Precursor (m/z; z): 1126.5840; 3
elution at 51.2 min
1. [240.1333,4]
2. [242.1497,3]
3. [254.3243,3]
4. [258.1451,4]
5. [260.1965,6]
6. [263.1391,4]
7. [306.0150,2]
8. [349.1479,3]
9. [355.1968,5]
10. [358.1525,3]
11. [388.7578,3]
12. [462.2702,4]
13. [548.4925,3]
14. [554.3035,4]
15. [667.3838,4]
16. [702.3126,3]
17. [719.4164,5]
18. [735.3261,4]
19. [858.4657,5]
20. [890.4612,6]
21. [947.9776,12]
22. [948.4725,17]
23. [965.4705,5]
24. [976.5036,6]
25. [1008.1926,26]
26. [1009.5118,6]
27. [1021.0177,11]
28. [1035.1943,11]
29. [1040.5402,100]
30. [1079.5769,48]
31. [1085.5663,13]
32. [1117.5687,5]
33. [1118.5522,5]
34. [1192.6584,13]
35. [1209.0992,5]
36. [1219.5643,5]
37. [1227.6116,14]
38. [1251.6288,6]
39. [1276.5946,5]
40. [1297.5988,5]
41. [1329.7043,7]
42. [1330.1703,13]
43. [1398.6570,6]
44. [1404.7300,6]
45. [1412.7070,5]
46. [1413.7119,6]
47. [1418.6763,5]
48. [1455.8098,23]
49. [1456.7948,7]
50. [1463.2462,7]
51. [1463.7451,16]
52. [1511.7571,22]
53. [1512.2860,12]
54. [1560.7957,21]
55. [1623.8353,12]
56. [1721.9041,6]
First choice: KEPPPAVLEADLTEGDLAN[+0.9840]SHLPSEVLYMLK
Reliability: fairly high
Mods: deamidation on N19
Molecular formula: C151H241N35O50S
Calculated monoisotopic mass: 3376.7112 Da
Mass error: +5.6 ppm
Intensity explained: 32%
Source protein: Patatin-like phospholipase domain-containing protein 6 (PNPLA6, Q8IY17)
Location: 161-191
Organism: Homo sapiens
Neutral mass: 3376.730 Da
Order not fixed by the main ion series: K1-E2, P5-V7, L8-E9, A10-D16, L17-S20, P23-V26, Y28-M29, L30-K31
Fragment assignments:
240.1333  b2-H2O
258.1451  b2
260.1965  y2
355.1968  b3
462.2702  internal-PPPAV
554.3035  y4
667.3838  y5
719.4164  b7
858.4657  y15++
1079.5769  y9
1192.6584  y10
1209.0992  y22++
1329.7043  y11
1330.1703  y24++
1412.7070  b27++
1463.7451  y27++
1512.2860  y28++
1560.7957  y29++

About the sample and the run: Species: Homo sapiens. The sample: run type: fraction series; strain: Hep3B; material: cells; health: hepatocellular carcinoma; method: Q Exactive, data-dependent LC-MS/MS; fraction: fraction 9. The experiment used HCD for fragmentation.